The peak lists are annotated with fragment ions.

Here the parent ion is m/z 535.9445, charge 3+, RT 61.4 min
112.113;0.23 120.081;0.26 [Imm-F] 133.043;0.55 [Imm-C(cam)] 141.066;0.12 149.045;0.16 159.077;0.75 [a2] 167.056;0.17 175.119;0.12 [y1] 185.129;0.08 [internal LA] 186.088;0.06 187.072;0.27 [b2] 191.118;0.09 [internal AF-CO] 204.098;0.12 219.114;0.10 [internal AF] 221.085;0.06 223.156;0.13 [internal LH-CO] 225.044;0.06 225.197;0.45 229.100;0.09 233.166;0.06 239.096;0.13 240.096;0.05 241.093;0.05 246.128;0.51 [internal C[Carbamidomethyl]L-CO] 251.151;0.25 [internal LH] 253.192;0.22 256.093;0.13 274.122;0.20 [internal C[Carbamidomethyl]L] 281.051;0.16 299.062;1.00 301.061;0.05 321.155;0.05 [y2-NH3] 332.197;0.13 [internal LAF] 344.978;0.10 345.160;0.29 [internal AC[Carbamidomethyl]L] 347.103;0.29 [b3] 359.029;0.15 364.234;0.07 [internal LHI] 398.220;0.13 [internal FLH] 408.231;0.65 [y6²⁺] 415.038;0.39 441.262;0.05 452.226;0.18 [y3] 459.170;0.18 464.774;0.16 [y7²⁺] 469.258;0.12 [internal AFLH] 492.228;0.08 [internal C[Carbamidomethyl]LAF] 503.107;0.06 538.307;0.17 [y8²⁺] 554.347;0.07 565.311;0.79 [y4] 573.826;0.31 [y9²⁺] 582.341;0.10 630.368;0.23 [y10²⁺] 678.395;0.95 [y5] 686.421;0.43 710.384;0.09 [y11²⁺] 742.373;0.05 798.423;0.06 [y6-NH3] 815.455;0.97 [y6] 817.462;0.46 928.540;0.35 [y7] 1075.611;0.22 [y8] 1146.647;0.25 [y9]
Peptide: DAC[Carbamidomethyl]LAFLHILNYR
Estimated confidence: 0.99
Modified residues: carbamidomethylation on C3
Chemical formula: C73H112N20O19S
Theoretical neutral mass: 1604.8133 Da
Mass error: -1.0 ppm
Explained intensity: 65%
Order taken from the database: D1-A2, N11-Y12

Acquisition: The sample originates from Fusarium graminearum. Proteolytic enzyme: trypsin. Which instrument? Q Exactive.